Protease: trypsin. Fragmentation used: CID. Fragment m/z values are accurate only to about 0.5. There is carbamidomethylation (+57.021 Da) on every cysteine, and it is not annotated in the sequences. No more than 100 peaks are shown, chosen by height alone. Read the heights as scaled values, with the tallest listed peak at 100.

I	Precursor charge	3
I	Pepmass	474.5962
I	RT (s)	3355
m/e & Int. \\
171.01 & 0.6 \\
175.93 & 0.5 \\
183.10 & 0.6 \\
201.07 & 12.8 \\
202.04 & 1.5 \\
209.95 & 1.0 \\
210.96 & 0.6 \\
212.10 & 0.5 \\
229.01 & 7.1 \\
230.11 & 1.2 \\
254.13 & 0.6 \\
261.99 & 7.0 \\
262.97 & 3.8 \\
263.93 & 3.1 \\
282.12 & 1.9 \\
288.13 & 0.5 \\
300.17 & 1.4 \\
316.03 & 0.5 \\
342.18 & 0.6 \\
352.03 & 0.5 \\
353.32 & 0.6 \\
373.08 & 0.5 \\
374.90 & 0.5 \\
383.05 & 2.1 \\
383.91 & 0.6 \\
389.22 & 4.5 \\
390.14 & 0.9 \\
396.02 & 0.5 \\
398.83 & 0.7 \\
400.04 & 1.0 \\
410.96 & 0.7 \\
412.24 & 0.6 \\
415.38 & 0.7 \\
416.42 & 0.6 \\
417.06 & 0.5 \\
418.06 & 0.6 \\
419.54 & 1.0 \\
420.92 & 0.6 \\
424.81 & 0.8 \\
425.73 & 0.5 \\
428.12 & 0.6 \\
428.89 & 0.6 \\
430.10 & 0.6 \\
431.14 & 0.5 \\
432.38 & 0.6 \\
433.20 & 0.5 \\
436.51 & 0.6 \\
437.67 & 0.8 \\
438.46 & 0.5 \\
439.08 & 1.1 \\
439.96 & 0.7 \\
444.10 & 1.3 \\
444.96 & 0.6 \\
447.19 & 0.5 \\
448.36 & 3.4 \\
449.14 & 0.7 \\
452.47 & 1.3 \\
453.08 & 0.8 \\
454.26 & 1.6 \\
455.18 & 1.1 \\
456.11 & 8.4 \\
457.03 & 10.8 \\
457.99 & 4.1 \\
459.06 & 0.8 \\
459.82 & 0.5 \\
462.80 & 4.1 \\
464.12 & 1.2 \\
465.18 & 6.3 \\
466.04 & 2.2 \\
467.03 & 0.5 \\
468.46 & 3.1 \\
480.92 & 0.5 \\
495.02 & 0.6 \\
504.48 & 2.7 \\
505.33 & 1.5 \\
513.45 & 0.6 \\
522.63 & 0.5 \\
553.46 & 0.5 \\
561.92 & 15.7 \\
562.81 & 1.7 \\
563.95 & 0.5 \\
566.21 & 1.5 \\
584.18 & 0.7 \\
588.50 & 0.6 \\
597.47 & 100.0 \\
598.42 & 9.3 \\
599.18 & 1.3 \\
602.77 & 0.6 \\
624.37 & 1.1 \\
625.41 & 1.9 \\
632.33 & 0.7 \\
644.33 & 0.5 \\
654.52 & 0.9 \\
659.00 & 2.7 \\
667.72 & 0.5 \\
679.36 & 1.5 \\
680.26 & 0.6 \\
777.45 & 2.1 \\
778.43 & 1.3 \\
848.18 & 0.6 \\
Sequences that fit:
1) DLANLVIVAGDHGK	very likely, 90%
Modifications: none
Monoisotopic mass: 1420.7674 Da
Mass error: -0.5 ppm
Matched intensity: 50%
Backbone bonds with an ion: 4 of 13
Observed mass: 1420.767 Da
Order taken from the database: D1-L2, N4-L5, V6-G10, D11-K14
Annotation:
201.07 a2
448.36 y9++
456.11 y4
561.92 y11++
597.47 y12++